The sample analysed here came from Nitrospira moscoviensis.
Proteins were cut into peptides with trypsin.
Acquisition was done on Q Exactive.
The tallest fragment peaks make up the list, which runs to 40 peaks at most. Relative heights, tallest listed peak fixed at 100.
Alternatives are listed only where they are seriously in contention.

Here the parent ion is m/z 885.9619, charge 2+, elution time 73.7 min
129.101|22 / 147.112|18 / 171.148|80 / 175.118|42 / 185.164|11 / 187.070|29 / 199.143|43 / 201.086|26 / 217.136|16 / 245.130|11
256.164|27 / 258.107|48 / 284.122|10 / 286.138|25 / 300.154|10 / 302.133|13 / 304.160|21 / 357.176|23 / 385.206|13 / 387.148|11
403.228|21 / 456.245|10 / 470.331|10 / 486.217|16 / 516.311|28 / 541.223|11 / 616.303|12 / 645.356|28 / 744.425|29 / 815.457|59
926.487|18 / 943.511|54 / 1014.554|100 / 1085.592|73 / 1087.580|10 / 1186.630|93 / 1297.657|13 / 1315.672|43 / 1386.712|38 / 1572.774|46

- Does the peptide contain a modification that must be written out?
  No, none.

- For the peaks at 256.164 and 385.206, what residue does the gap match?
  The peaks are 129.042 apart, matching glutamate (E) with residue mass 129.043.

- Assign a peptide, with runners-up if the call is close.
  VVGEAETAAQAVELVER 99%

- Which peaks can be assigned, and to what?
  171.148: a2 | 175.118: y1 | 187.070: internal-GE | 199.143: b2 | 201.086: internal-EA | 256.164: b3 | 258.107: internal-GEA | 284.122: internal-AET-H2O | 286.138: internal-VGE | 300.154: internal-AVE | 302.133: internal-AET | 304.160: y2 | 357.176: internal-VGEA | 385.206: b4 | 387.148: internal-GEAE | 403.228: y3 | 456.245: b5 | 516.311: y4 | 645.356: y5 | 744.425: y6 | 815.457: y7 | 926.487: y8-NH3 | 943.511: y8 | 1014.554: y9 | 1085.592: y10 | 1186.630: y11 | 1297.657: y12-H2O | 1315.672: y12 | 1386.712: y13 | 1572.774: y15